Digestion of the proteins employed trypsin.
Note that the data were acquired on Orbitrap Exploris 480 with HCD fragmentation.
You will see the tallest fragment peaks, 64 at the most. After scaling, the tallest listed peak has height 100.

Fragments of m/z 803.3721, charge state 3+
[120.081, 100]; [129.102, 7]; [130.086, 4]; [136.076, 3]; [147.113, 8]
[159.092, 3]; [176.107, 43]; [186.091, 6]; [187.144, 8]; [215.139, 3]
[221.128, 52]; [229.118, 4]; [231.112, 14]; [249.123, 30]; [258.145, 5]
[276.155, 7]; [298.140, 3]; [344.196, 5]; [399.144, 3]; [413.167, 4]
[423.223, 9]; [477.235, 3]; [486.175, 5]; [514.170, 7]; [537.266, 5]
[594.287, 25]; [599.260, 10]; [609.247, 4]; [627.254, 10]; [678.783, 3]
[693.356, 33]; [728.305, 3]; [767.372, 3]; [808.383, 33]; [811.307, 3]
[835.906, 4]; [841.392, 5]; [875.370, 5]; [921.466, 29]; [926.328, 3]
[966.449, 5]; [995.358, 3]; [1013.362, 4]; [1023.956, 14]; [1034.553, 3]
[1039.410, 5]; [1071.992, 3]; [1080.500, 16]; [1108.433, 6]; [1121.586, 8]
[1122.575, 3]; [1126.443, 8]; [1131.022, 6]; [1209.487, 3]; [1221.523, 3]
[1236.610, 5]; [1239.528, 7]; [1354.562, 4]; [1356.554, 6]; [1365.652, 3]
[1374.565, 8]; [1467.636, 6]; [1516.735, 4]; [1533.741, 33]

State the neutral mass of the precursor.
Neutral mass: 2407.094 Da; formula: (m/z − 1.00728) × 3.

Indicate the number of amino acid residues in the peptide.
The peptide is 21 residues long.

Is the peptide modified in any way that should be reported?
Yes. Modification entry: carbamidomethylation on C5.

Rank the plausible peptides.
FTIDC[Carbamidomethyl]THPAEDSILDVGNFEK
Confidence: 0.99
Close rivals: -

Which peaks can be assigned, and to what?
| m/z | ion |
|---|---|
| 120.081 | imm F |
| 129.102 | y_1-H2O |
| 130.086 | y_1-NH3 |
| 147.113 | y_1 |
| 187.144 | int TI-CO |
| 215.139 | int TI |
| 221.128 | a_2 |
| 229.118 | int ID |
| 231.112 | b_2-H2O |
| 249.123 | b_2 |
| 258.145 | y_2-H2O |
| 276.155 | y_2 |
| 298.140 | int PAE |
| 344.196 | b_3-H2O |
| 399.144 | int C[Carbamidomethyl]TH |
| 413.167 | int PAED |
| 423.223 | y_3 |
| 477.235 | b_4 |
| 514.170 | int DC[Carbamidomethyl]TH |
| 537.266 | y_4 |
| 594.287 | y_5 |
| 678.783 | b_12-H2O(2+) |
| 693.356 | y_6 |
| 767.372 | y_14(2+) |
| 808.383 | y_7 |
| 835.906 | y_15(2+) |
| 875.370 | b_7 |
| 921.466 | y_8 |
| 966.449 | y_17(2+) |
| 1023.956 | y_18(2+) |
| 1034.553 | y_9 |
| 1071.992 | y_19-NH3(2+) |
| 1080.500 | y_19(2+) |
| 1121.586 | y_10 |
| 1131.022 | y_20(2+) |
| 1236.610 | y_11 |
| 1356.554 | b_12-H2O |
| 1365.652 | y_12 |
| 1374.565 | b_12 |
| 1533.741 | y_14 |

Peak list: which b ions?
b2, b4, b7 and b12.

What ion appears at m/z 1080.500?
You are looking at y_19(2+) at m/z 1080.500, which corresponds to the last 19 residues (IDCTHPAEDSILDVGNFEK), charge 2+.